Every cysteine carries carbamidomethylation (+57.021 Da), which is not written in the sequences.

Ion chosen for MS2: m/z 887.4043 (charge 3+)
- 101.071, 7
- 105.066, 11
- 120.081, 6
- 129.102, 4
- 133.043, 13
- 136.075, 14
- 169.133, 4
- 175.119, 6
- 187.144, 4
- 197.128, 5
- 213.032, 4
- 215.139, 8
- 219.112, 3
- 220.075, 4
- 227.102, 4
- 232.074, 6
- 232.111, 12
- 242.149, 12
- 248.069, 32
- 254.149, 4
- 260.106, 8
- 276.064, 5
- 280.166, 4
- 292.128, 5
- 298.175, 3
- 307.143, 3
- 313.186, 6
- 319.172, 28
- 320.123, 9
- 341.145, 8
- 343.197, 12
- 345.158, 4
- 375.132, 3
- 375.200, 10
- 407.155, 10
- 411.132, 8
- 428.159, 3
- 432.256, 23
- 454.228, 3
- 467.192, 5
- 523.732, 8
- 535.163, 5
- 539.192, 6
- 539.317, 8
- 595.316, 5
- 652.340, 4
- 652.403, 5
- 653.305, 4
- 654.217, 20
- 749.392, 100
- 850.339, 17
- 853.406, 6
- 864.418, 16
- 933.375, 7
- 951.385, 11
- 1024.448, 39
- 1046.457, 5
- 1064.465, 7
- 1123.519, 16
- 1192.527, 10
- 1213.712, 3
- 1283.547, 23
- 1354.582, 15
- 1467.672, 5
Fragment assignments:
imm Q	101.071
imm C(cam)	133.043
imm Y	136.075
int(PV-CO)	169.133
y1	175.119
int(TL-CO)	187.144
int(PV)	197.128
int(TL)	215.139
a2	220.075
int(AC)	232.074
int(CV-CO)	232.111
int(LQ)	242.149
b2	248.069
int(CV)	260.106
int(CD)	276.064
int(PVT-H2O)	280.166
int(YQ)	292.128
int(PVT)	298.175
int(QLA)	313.186
y3	319.172
int(QDP)	341.145
int(TLQ)	343.197
int(LAC)	345.158
int(VCD)	375.132
y7 2+	375.200
int(YQD)	407.155
b3	411.132
y4	432.256
int(CVCD)	535.163
b4	539.192
int(PVTLQ)	539.317
y5	595.316
y6	652.340
int(PVTLQL)	652.403
b5	654.217
y7	749.392
b7	850.339
y8	864.418
b8-H2O	933.375
b8	951.385
y9	1024.448
b9-H2O	1046.457
b9	1064.465
y10	1123.519
b10	1192.527
y11	1283.547
y12	1354.582
y13	1467.672
Ranked matches:
1. SCYQDPVTLQLACVCDPGYIGSR at M+1 - fairly confident, 90%
Modified residues: only the fixed ones; Elemental formula: C112H175N31O38S3; Share of listed intensity explained: 88%; Bonds covered: 19 of 22; Residues the ladder does not order: S1-C2, P6-V7, G21-S22

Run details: Taxonomy: Homo sapiens. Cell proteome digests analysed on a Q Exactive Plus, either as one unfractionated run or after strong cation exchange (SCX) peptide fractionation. Conditions of this sample: method: strong cation exchange fractionation; extract: strong cation exchange peptide fraction; fraction: SCX fraction 5. The proteins were cleaved with trypsin. Fragmentation was carried out by HCD.